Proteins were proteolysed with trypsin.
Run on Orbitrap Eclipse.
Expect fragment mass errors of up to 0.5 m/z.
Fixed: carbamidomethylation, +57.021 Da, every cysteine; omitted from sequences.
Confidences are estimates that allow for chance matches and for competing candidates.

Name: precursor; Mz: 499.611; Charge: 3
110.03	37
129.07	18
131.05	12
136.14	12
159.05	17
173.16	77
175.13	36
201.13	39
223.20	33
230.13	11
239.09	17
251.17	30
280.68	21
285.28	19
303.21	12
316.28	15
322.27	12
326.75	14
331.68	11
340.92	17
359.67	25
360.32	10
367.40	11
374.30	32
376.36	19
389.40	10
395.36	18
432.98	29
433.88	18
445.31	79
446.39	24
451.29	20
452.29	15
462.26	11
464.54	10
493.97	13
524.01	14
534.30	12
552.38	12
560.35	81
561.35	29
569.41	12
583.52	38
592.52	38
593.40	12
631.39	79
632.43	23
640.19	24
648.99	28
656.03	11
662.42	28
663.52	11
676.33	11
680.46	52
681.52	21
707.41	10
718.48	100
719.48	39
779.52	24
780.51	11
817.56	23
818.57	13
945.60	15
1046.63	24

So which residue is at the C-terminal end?
It is arginine (R).

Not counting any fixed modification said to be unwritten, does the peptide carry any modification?
None.

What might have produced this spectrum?
1) SLLHTQVSADAAKR, secure

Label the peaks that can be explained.
175.13	y1
303.21	y2
374.30	y3
445.31	y4
223.20	y4(2+)
560.35	y5
280.68	y5(2+)
631.39	y6
718.48	y7
359.67	y7(2+)
817.56	y8
945.60	y9
1046.63	y10
524.01	y10(2+)
592.52	y11(2+)
648.99	y12(2+)
201.13	b2
451.29	b4
552.38	b5
680.46	b6
340.92	b6(2+)
779.52	b7
285.28	y2-H2O
534.30	b5-H2O
173.16	a2
316.28	y6(2+) or y9(3+)
493.97	p-H2O(3+)
110.03	H immonium
446.39	y4 M+1
561.35	y5 M+1
632.43	y6 M+1
681.52	b6 M+1
719.48	y7 M+1
780.51	b7 M+1
818.57	y8 M+1

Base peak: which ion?
The ion y7 accounts for m/z 718.48: the last 7 residues (SADAAKR), charge 1+.

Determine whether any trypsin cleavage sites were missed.
The missed-cleavage count is 1, with no cut after K13.

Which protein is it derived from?
Uncharacterized protein (TGME49_250820, A0A125YIE5), residues 1056 to 1069.